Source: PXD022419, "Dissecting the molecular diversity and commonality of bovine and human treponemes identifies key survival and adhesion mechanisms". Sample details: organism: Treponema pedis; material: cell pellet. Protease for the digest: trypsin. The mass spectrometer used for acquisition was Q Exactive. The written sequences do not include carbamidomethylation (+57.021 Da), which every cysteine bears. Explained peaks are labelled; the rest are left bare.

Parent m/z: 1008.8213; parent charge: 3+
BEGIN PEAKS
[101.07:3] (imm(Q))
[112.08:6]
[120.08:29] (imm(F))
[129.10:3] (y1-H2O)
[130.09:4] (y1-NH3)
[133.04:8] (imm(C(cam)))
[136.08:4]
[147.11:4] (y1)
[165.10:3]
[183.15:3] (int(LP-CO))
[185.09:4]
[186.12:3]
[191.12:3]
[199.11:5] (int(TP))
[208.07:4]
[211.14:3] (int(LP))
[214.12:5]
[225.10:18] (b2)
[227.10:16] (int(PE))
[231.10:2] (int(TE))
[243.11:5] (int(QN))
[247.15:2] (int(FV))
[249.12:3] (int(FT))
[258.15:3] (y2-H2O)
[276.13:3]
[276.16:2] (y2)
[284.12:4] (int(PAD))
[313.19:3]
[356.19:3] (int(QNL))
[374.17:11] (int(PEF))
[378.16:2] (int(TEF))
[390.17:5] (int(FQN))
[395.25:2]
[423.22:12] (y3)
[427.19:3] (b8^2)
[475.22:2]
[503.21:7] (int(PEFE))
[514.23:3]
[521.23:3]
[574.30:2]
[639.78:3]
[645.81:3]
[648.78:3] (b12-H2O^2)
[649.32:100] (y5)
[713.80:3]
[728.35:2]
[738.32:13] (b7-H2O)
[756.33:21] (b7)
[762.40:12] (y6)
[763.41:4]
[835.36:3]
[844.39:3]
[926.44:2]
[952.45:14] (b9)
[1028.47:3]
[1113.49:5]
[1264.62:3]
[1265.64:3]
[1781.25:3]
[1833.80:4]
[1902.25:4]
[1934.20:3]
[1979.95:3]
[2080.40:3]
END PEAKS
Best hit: SHPADFTPVCTTEFVAFQNLLPEFEK - 0.90
Elemental formula: C139H202N32O42S | Monoisotopic mass: 3023.4375 Da | Mass error: +1.5 ppm | Explained intensity: 75% | Cleavages seen: 9 of 25 | Cleavage: one end was not made by the enzyme | Order taken from the database: S1-H2, P3-T7, C10-L20, P22-E23